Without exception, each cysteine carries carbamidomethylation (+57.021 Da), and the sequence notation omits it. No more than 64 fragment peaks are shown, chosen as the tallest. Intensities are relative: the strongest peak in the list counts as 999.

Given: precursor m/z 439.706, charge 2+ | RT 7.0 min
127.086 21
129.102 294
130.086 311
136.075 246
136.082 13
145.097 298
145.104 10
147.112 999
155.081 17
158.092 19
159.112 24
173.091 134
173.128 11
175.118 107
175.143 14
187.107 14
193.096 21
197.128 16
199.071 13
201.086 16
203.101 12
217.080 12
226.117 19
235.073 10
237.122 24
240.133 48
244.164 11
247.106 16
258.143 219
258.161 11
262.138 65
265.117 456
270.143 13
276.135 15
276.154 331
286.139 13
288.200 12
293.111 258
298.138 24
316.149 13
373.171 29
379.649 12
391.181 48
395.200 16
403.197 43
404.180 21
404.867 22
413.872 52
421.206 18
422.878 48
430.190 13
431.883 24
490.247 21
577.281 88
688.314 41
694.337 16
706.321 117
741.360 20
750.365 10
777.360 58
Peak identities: 147.112 (y1+) | 262.138 (y2+) | 391.181 (y3+) | 490.247 (y4+) | 577.281 (y5+) | 706.321 (y6+) | 777.360 (y7+) | 173.091 (b2+) | 129.102 (y1-H2O+) | 130.086 (y1-NH3+) | 373.171 (y3-H2O+) | 688.314 (y6-H2O+) | 155.081 (b2-H2O+) | 145.097 (a2+) | 159.112 (SV-CO internal) | 187.107 (SV internal) | 199.071 (ES-H2O internal) | 201.086 (AE internal) | 217.080 (ES internal) | 298.138 (ESV-H2O internal) | 316.149 (ESV internal)
Peptide: TAESVEDK - 0.99
Mods: none | Molecular formula: C35H59N9O17 | Calculated mass: 877.4029 Da | Intensity explained: 54% | Bond coverage: 7 of 7 | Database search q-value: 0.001 | Organism: Mus musculus | Neutral mass: 877.397 Da

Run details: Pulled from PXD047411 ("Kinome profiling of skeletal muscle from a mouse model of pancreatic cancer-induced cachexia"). This sample is of Mus musculus origin. Conditions of this sample: strain: C57BL/6J; material: quadriceps muscle; extract: multiplexed kinase inhibitor bead enrichment. The digest was prepared with trypsin. MS/MS on Q Exactive HF, fragmentation by HCD.